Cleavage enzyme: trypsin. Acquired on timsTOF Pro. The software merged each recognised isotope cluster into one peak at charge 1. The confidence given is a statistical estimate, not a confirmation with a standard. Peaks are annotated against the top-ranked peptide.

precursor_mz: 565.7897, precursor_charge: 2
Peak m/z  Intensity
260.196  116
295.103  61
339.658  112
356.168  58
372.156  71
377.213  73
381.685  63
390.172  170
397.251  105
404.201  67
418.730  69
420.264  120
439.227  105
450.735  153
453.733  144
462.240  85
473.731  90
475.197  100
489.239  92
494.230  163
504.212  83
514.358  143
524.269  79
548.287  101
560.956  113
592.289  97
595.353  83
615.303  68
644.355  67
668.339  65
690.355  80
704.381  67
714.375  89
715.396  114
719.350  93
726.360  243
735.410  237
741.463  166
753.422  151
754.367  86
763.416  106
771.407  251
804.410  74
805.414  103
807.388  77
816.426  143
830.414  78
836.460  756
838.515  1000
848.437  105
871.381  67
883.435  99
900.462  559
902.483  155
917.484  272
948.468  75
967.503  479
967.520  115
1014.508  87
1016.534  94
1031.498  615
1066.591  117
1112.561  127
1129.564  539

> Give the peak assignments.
{"260.196": "y2", "397.251": "y3", "753.422": "y6", "377.213": "y6^2", "900.462": "y7", "450.735": "y7^2", "1031.498": "y8", "871.381": "b7", "735.410": "y6-H2O", "836.460": "y7-CH4SO", "883.435": "y7-NH3", "418.730": "y7-CH4SO^2", "967.503": "y8-CH4SO", "494.230": "ELNH internal", "504.212": "M[Oxidation]ELN internal"}

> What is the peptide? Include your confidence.
VMM[Oxidation]ELNHLK, 95%